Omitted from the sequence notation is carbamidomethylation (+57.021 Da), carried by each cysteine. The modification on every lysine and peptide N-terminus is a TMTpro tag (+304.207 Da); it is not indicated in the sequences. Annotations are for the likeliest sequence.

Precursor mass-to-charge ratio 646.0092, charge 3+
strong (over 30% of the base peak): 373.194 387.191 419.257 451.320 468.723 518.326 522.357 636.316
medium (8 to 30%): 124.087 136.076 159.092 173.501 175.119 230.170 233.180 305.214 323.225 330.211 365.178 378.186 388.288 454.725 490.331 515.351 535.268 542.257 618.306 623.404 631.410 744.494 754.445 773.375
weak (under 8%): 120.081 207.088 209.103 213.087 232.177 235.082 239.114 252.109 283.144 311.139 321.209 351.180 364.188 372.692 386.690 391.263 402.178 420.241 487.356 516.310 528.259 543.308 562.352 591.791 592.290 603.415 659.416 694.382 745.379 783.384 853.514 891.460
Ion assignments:
120.081 → Imm-F
136.076 → Imm-Y
239.114 → TH internal
283.144 → YF-CO internal
305.214 → cleaved tag
311.139 → YF internal
378.186 → b4-H2O++
387.191 → b4++
402.178 → THY internal
420.241 → b1
451.320 → y1
468.723 → b5++
522.357 → y2
535.268 → b2
542.257 → b6++
591.791 → b7++
618.306 → b3-H2O
623.404 → y3
636.316 → b3
745.379 → a4
754.445 → y4
773.375 → b4
853.514 → y5
Peptide: DDTHYFVMTAK
Probability: 99%
Molecular formula: C75[13C]14H136N16[15N]4O25S
Calculated mass: 1935.0057 Da
Precursor error: +0.0 ppm
Intensity explained: 51%
Cleavages seen: 10 of 10
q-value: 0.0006
Neutral mass: 1935.006 Da
Residues the ladder does not order: none

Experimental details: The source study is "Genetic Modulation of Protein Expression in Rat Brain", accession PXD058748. The material is from Rattus norvegicus. The sample: material: whole brain. Protease for the digest: trypsin. Measured on Orbitrap Fusion (HCD).